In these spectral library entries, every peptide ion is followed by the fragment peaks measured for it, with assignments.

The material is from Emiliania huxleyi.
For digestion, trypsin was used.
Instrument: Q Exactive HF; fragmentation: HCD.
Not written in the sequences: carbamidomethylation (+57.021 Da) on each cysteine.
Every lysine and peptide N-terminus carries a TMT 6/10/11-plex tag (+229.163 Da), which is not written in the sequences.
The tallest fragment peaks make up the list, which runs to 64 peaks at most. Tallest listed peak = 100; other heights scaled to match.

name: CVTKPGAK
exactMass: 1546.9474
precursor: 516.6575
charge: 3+
mz: [878.516,876.503,875.518,697.426,695.919,662.335,617.419,607.344,601.387,590.317,588.283,546.382,529.319,505.319,504.335,489.270,488.256,481.326,474.293,461.275,460.294,450.255,447.313,445.262,433.297,423.813,416.234,414.292,400.276,393.234,390.201,377.224,376.276,371.240,365.239,362.206,359.213,344.213,343.255,331.218,329.239,317.202,313.244,301.207,273.213,248.181,247.197,230.170,229.167,197.129,188.160,186.153,176.160,175.157,175.119,173.150,169.134,158.136,158.093,156.123,155.126,116.071,115.087,110.072]
height: [4,3,4,4,4,7,2,2,17,2,2,2,3,4,3,4,4,2,3,2,3,2,3,2,4,4,5,2,3,3,10,7,21,16,2,5,3,2,2,2,2,6,3,10,6,9,2,100,3,2,9,8,7,2,25,9,3,3,5,3,2,2,2,2]
ann: [null,null,null,null,null,null,null,null,"y4+","b3+",null,null,null,null,"y3+","b2+",null,null,"b4++","a2+",null,null,"y2+",null,null,null,null,null,null,null,"b1+",null,"y1+",null,null,"a1+",null,null,null,null,null,null,null,null,null,null,null,"intact tag",null,null,null,null,null,null,null,null,null,null,null,null,null,null,null,null]
Estimated confidence: 0.99

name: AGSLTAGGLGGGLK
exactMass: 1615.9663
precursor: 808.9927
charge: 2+
mz: [1169.629,1072.575,1059.635,975.523,958.589,904.454,887.552,844.474,787.451,775.406,730.429,660.424,659.393,641.383,631.399,615.367,603.403,602.336,585.318,558.345,546.382,540.335,530.350,505.318,489.360,450.263,448.276,445.261,428.308,420.281,417.266,393.234,377.239,376.276,358.229,349.244,343.254,330.234,329.239,317.202,315.167,301.244,301.208,287.171,273.213,248.181,247.197,230.170,229.167,200.103,188.160,186.153,185.092,184.072,176.160,175.156,175.119,173.150,159.077,158.093,141.066,136.076,120.081,110.072]
height: [5,4,2,2,3,3,5,3,2,2,2,6,5,2,2,2,3,3,2,6,2,2,5,2,2,5,14,13,3,9,6,2,28,22,6,13,2,2,5,2,5,2,10,4,8,7,2,100,4,2,8,8,2,5,5,2,11,8,2,4,3,5,2,2]
ann: [null,null,"y10+",null,"y9+",null,"y8+","b8+","b7+",null,"b6+","y5+","b5+","b5-H2O+","a5+",null,"y4+",null,null,"b4+","y3+","b4-H2O+","a4+",null,"y2+",null,null,"b3+",null,null,"a3+",null,null,"y1+","b2+",null,null,"a2+",null,null,null,null,"b1+",null,"a1+",null,null,"intact tag",null,null,null,null,null,null,null,null,null,null,null,null,null,null,null,null]
Estimated confidence: 0.99

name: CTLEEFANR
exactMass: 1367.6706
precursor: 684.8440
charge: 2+
mz: [1213.560,1040.583,941.515,862.418,842.446,733.376,705.381,652.904,636.311,614.407,604.333,592.351,576.339,561.336,527.376,507.267,503.285,491.249,490.242,471.313,463.308,463.254,428.308,414.292,400.312,400.276,390.201,376.276,362.206,343.255,329.239,326.146,315.260,313.207,301.244,301.208,285.213,273.213,272.136,255.109,248.181,247.197,230.171,229.167,215.139,213.087,212.103,195.077,188.160,186.153,185.092,179.049,176.160,175.157,175.119,173.150,158.093,136.076,120.081,116.071,115.087,112.087,110.072,102.055]
height: [2,4,3,7,4,9,2,2,4,3,5,3,2,3,6,6,2,6,2,2,10,2,16,2,3,3,8,15,6,6,28,2,4,2,17,6,2,5,3,3,7,3,100,4,2,2,2,2,8,10,8,2,6,2,17,8,7,3,13,3,3,3,4,3]
ann: [null,null,null,"b5+",null,"b4+","a4+",null,"y5+",null,"b3+",null,"a3+",null,null,"y4+",null,"b2+","y8++",null,null,"a2+",null,null,null,null,"b1+",null,"a1+",null,null,null,null,null,null,null,null,null,"y2-NH3+",null,null,null,"intact tag",null,null,null,null,null,null,null,null,null,null,null,"y1+",null,"y1-NH3+",null,"imm. F",null,null,"imm. R-NH3",null,"imm. E"]
Estimated confidence: 0.99

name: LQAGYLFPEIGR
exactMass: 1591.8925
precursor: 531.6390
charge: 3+
mz: [875.521,762.435,734.440,718.388,599.372,598.370,571.376,571.320,554.294,542.351,514.356,477.323,474.267,473.329,471.313,456.256,443.318,400.276,376.276,374.171,360.281,359.213,345.225,343.255,340.187,328.198,315.260,301.207,300.190,288.204,286.164,273.213,271.679,248.181,247.197,245.129,236.160,233.165,232.141,230.170,227.103,217.134,217.082,215.139,215.114,211.144,199.108,197.129,193.098,188.160,186.153,183.149,175.119,173.150,172.108,158.093,136.076,135.117,120.081,119.049,116.071,115.087,112.087,103.055]
height: [4,22,13,6,48,2,2,48,2,12,4,4,14,2,21,3,2,2,11,2,3,2,32,15,4,5,7,3,2,2,17,2,4,21,3,2,4,3,7,67,23,2,3,2,8,2,17,3,3,4,3,4,19,3,5,11,62,2,100,4,3,5,2,7]
ann: ["b6+","b5+","a5+","y6+","b4+",null,"a4+","y5+","y5-NH3+","b3+","a3+",null,"y4+",null,"b2+","y4-H2O+","a2+",null,null,"int(FPE)",null,null,"y3+","b1+","int(PEI)","y3-NH3+","a1+",null,null,null,"y5++",null,null,null,null,"int(FP)",null,null,"y2+","intact tag","int(PE)","int(FP-CO)",null,null,"y2-NH3+",null,"int(PE-CO)",null,null,null,null,null,"y1+",null,null,"y1-NH3+","imm. Y",null,"imm. F",null,null,null,"imm. R-NH3",null]
Estimated confidence: 0.99

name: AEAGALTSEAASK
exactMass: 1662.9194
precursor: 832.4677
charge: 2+
mz: [1509.807,1506.798,1413.863,1409.136,1234.683,1163.648,1130.587,1059.552,1041.541,1035.588,1031.559,922.505,912.499,843.476,825.466,823.464,821.457,800.424,799.967,742.429,734.425,629.346,605.382,601.352,584.397,558.309,534.346,508.262,501.288,489.303,473.293,471.314,463.308,445.298,430.250,429.248,402.255,376.276,359.213,358.229,355.071,345.198,331.218,330.235,317.204,301.208,287.192,273.213,248.181,247.197,245.182,230.171,229.167,219.147,188.160,186.153,185.092,176.160,175.157,175.119,173.150,158.136,158.093,100.097]
height: [2,3,5,1,1,4,1,3,1,4,1,8,3,4,1,3,6,1,2,9,3,29,13,9,1,25,7,1,12,1,8,2,18,2,36,2,16,22,2,4,1,4,3,3,1,24,1,16,6,6,3,100,5,1,11,7,2,9,1,6,8,3,1,1]
ann: [null,null,null,null,"y11+","y10+","b10+","b9+","b9-H2O+","y8+","a9+","y7+","b8-H2O+","b7+","b7-H2O+","precursor-H2O++","y6+",null,null,"b6+","y5+","b5+","y4+","a5+",null,"b4+","y3+",null,"b3+",null,"a3+",null,"y2+","y2-H2O+","b2+",null,"a2+","y1+",null,null,null,null,null,null,null,"b1+",null,"a1+",null,null,null,"intact tag",null,null,null,null,null,null,null,null,null,null,null,null]
Estimated confidence: 0.99

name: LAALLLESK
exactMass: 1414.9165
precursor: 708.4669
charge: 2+
mz: [1405.576,1261.807,1073.681,1002.639,953.625,931.602,824.579,818.520,730.392,711.497,705.435,632.364,616.351,598.413,597.410,592.350,579.298,574.341,570.418,560.397,489.360,485.329,463.308,457.334,455.282,447.313,445.298,433.298,414.292,413.289,400.276,386.297,376.276,372.245,343.255,342.271,315.260,314.256,301.208,273.213,256.166,248.181,245.128,230.171,229.167,227.176,217.134,211.144,201.123,197.129,188.160,186.153,183.149,176.160,175.157,175.119,173.150,169.134,159.092,157.134,136.076,120.081]
height: [2,2,3,3,3,3,3,5,2,12,10,3,2,32,1,10,2,3,5,2,2,42,23,5,2,2,2,2,34,2,2,7,19,3,37,2,20,2,4,2,3,28,2,100,4,2,4,2,2,2,8,8,2,5,2,4,7,3,4,2,6,7]
ann: [null,null,"y8+","y7+","b7+","y6+","b6+","y5+",null,"b5+","y4+",null,null,"b4+",null,"y3+",null,"y3-H2O+","a4+",null,null,"b3+","y2+","a3+",null,null,"y2-H2O+",null,"b2+",null,null,"a2+","y1+",null,"b1+",null,"a1+",null,null,null,"int(AAL)",null,null,"intact tag",null,"int(LL)",null,null,null,null,null,null,null,null,null,null,null,null,null,null,null,null]
Estimated confidence: 0.99